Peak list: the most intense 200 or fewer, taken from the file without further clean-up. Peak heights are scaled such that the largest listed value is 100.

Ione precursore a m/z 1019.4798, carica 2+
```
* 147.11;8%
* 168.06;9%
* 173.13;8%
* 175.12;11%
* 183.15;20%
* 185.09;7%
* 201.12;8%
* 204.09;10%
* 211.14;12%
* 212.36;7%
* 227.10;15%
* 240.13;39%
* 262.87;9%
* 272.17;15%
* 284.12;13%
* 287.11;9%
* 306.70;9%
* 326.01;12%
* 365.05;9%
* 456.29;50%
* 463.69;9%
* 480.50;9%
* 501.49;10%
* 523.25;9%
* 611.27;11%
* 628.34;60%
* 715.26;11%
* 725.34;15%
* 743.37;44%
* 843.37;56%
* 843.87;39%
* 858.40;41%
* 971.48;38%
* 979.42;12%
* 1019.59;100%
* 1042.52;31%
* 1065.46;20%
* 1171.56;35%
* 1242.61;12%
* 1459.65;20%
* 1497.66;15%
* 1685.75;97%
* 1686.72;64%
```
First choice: AAPLPEGC(+57.02)AEAIDN(+0.98)GDIAPR (99%)
Modified residues: carbamidomethylation on C8 and deamidation on N14 | Chemical formula: C85H136N24O32S | Bonds covered: 13 of 19 | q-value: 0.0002 | Organism: Mytilus edulis | Measured neutral mass: 2036.945 Da | Residues whose order the peaks leave open: A1-P3, P5-E6, G7-C8, G15-D16, I17-A18
Peak identities: y1 = 175.12 | y2 = 272.17 | y4 = 456.29 | y6 = 628.34 | y7 = 743.37 | y8 = 858.40 | y9 = 971.48 | y10 = 1042.52 | y11 = 1171.56 | y12 = 1242.61 | y14 = 1459.65 | y16 = 1685.75 | y16 2+ = 843.37 | b3 = 240.13 | PL-CO internal = 183.15 | PL internal = 211.14 | PE internal = 227.10 | PEG internal = 284.12 | y16 2+ M+1 = 843.87

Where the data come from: The biological source of the sample is Mytilus edulis. Sample details: material: digestive gland mitochondria; extract: phosphoprotein enrichment; treatment: hypoxia-reoxygenation (10 min anoxia, 15 min reoxygenation). Proteins were subjected to digestion with trypsin. Instrument for these spectra: Q Exactive.